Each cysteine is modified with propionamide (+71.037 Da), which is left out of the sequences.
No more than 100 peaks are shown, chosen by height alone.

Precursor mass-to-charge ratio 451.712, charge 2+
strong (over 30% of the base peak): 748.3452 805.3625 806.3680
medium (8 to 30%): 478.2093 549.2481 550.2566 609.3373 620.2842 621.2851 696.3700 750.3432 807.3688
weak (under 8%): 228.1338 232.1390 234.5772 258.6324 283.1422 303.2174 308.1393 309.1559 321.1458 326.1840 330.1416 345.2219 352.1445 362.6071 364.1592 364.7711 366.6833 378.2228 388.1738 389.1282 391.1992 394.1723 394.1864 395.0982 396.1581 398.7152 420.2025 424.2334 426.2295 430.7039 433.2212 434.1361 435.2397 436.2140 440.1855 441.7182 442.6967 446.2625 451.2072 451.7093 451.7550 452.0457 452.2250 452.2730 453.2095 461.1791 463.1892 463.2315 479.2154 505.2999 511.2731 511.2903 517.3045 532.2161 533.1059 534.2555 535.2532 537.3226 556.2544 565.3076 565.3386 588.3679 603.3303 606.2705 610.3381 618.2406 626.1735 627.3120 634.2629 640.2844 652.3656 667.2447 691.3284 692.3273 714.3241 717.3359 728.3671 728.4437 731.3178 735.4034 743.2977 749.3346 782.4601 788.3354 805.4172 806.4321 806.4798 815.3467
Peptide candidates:
* PGGAAAMDGR - 99%
Formula: C35H59N13O13S
Monoisotopic mass: 901.4076 Da
Matched intensity: 55%
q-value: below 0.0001
Organism: Homo sapiens
Termini: one end was not made by the enzyme
Residues whose order the peaks leave open: G9-R10
Interpreted peaks: y_9 = 805.3625; y_9 iso1 = 806.3680; y_8 = 748.3452; y_6 = 620.2842; y_5 = 549.2481; y_6 iso1 = 621.2851; y_9 iso2 = 807.3688; y_4 = 478.2093; y_5 iso1 = 550.2566; y_2 = 232.1390; parent^2+ = 451.7093; y_8-NH3 = 731.3178; y_7 = 691.3284; b_4 = 283.1422; y_4-NH3 = 461.1791; y_4 iso1 = 479.2154; b_7 = 556.2544; y_9-NH3 = 788.3354; y_3-NH3 = 330.1416; y_5-NH3 = 532.2161; y_9-H2O^2+ = 394.1864

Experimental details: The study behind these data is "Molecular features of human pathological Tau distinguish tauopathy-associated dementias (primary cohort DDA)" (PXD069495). Species of origin: Homo sapiens. Recorded for this sample: material: cerebral cortex; clinical group: chronic traumatic encephalopathy; extract: sarkosyl-insoluble fraction. Protease used: trypsin. Acquired on timsTOF Pro.